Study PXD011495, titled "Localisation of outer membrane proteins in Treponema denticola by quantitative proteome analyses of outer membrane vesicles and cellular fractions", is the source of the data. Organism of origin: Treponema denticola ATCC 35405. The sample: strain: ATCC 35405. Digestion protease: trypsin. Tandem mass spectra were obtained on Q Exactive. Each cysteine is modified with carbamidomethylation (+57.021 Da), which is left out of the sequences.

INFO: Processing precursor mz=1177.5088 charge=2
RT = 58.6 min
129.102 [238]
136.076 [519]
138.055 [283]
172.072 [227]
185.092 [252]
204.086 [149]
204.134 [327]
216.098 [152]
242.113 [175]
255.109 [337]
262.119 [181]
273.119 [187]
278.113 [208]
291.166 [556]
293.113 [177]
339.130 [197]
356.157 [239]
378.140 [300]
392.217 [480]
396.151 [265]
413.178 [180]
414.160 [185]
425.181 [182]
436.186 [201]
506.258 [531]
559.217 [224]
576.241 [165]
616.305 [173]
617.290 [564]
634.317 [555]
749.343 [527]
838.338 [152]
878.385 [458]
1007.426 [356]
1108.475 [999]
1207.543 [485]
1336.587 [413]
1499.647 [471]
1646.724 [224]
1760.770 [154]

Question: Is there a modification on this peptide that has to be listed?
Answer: No, nothing to report.

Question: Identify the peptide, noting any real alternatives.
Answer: NGTTGYNFYEVTEEDQNTSGK
Assignment confidence: 99%
Next best: n/a

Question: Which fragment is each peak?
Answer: 129.102: y1-H2O, 136.076: Imm-Y, 172.072: b2, 204.134: y2, 216.098: int NT, 255.109: b3-H2O, 262.119: int NF, 273.119: b3, 278.113: int YN, 291.166: y3, 293.113: int YE, 356.157: b4-H2O, 392.217: y4, 413.178: b5-H2O, 414.160: b5-NH3, 425.181: int YNF, 436.186: int TGYN, 506.258: y5, 576.241: b6-H2O, 616.305: y6-H2O, 617.290: y6-NH3, 634.317: y6, 749.343: y7, 838.338: b8-NH3, 878.385: y8, 1007.426: y9, 1108.475: y10, 1207.543: y11, 1336.587: y12, 1499.647: y13, 1646.724: y14, 1760.770: y15

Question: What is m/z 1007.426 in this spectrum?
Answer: The ion y9 gives the peak at m/z 1007.426; it corresponds to the last 9 residues (EEDQNTSGK), charge 1+.

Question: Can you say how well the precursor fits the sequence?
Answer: The mass error is +2.0 ppm, as the calculated m/z is 1177.5064.

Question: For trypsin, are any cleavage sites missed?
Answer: No missed sites.

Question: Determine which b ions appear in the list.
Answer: b2 and b3.